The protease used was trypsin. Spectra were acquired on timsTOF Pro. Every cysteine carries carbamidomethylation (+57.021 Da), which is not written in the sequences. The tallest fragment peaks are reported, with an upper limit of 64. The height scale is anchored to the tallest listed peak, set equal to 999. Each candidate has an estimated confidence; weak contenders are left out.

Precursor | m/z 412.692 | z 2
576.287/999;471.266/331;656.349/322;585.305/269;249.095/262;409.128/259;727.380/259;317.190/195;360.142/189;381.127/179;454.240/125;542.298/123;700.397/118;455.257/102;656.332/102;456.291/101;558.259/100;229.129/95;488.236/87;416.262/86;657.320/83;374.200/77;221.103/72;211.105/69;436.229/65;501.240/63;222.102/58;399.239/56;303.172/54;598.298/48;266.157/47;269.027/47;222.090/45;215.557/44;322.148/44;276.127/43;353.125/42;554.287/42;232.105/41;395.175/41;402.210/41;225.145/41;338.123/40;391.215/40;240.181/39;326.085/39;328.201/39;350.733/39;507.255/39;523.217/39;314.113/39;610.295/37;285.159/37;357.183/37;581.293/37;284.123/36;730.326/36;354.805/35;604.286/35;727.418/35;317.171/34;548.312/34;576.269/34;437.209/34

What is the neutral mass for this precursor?
By the relation M = (m/z − 1.00728) × 2, M is 823.369 Da.

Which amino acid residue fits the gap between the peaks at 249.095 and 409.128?
gap=160.033; residue=cysteine (C) with carbamidomethylation; residue mass=160.031

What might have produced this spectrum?
1. (-17.03)-QHCVAAR, 0.90

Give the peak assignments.
221.103  a_2
229.129  y_2-NH3
249.095  b_2
317.190  y_3
357.183  y_6²⁺
381.127  a_3
399.239  y_4-NH3
409.128  b_3
416.262  y_4
576.287  y_5

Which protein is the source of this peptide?
Mg-dependent Dnase TatD (CCNA_01898, A0A0H3C8G2), residues 116 to 122.

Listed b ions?
b2 and b3.

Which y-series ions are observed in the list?
y3, y4, y5 and y6.